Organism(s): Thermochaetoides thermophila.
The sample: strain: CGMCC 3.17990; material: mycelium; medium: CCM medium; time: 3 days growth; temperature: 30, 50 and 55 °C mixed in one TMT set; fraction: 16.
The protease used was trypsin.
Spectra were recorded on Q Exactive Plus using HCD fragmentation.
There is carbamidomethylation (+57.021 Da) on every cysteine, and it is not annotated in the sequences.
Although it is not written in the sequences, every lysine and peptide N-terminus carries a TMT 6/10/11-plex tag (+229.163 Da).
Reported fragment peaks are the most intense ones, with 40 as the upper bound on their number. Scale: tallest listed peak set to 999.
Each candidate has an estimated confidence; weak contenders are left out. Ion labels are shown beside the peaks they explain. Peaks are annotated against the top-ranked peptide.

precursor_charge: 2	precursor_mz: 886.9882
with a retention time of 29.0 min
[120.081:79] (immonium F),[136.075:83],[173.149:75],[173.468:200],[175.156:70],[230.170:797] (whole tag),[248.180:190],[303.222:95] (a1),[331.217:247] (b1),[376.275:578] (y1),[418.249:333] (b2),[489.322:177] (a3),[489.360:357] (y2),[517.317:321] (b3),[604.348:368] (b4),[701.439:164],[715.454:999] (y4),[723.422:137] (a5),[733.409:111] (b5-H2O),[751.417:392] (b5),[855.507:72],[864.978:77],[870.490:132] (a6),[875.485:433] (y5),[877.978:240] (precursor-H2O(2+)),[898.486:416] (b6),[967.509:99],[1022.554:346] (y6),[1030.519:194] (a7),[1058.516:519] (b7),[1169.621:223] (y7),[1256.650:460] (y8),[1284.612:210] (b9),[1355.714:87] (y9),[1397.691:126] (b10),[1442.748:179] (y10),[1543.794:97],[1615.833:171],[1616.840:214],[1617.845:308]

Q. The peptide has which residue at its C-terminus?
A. Lysine, symbol K.

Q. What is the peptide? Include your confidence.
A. TSVSFFCPELK (confident)

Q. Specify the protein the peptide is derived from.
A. Eukaryotic translation initiation factor 3 subunit B (PRT1, G0RXS6, Chaetomium thermophilum), residues 495 to 505.

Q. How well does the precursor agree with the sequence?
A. The deviation from the calculated m/z of 886.9865 is +1.9 ppm.

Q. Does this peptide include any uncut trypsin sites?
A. Count: 0.